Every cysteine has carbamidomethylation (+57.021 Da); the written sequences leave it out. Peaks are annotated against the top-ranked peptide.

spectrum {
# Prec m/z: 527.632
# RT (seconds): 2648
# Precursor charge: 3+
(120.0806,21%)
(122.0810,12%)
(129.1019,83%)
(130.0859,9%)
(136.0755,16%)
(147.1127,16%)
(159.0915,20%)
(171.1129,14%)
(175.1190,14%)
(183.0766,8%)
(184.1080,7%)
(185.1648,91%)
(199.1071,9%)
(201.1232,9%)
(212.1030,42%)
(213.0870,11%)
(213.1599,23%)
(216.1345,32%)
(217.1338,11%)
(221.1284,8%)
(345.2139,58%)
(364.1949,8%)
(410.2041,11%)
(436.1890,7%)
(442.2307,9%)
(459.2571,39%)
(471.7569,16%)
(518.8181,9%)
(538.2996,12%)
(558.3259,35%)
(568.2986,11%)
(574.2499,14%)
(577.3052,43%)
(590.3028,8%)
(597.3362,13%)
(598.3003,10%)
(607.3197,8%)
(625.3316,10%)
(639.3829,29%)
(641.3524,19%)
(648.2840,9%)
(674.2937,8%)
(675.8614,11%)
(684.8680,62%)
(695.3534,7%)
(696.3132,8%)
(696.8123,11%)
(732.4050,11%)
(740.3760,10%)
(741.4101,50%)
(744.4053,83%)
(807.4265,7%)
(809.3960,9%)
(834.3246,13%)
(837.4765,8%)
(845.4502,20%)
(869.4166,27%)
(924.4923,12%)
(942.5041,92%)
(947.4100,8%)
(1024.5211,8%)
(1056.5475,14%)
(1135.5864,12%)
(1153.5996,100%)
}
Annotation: {"y1+": 147.1127, "y3+": 345.2139, "y4+": 459.2571, "y5+": 558.3259, "y6+": 744.4053, "y7+": 845.4502, "y8+": 942.5041, "y8++": 471.7569, "y9+": 1056.5475, "y10+": 1153.5996, "y10++": 577.3052, "y11++": 641.3524, "y12++": 684.8680, "y13++": 741.4101, "b2+": 213.1599, "b6+": 639.3829, "b8+": 837.4765, "y1-H2O+": 129.1019, "y1-NH3+": 130.0859, "y4-NH3+": 442.2307, "y4-H2O++": 221.1284, "y6-NH3++": 364.1949, "y8-H2O+": 924.4923, "y10-H2O+": 1135.5864, "y10-H2O++": 568.2986, "y12-H2O++": 675.8614, "y13-H2O++": 732.4050, "a2+": 185.1648, "internal PT-CO": 171.1129, "internal PN-CO": 184.1080, "internal PT": 199.1071, "internal LS": 201.1232, "internal PN": 212.1030, "internal SK": 216.1345, "internal PNPT": 410.2041, "internal PTWVN": 598.3003, "internal PNPTWV": 695.3534, "W immonium": 159.0915}
ID: VLSKPNPTWVNPTK [99%]
Mods: none | Calculated monoisotopic mass: 1579.8722 Da | Bond coverage: 12 of 13 | Protein: Smr domain-containing protein (KIW84_042401, A0A9D4XCW5) | Precursor neutral mass: 1579.874 Da | Residues whose order the peaks leave open: P12-T13

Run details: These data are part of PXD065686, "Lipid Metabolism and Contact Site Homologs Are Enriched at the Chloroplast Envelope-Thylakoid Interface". Sampled organism(s): Lathyrus oleraceus. Protease used: trypsin. The experiment used Orbitrap Eclipse as its mass spectrometer.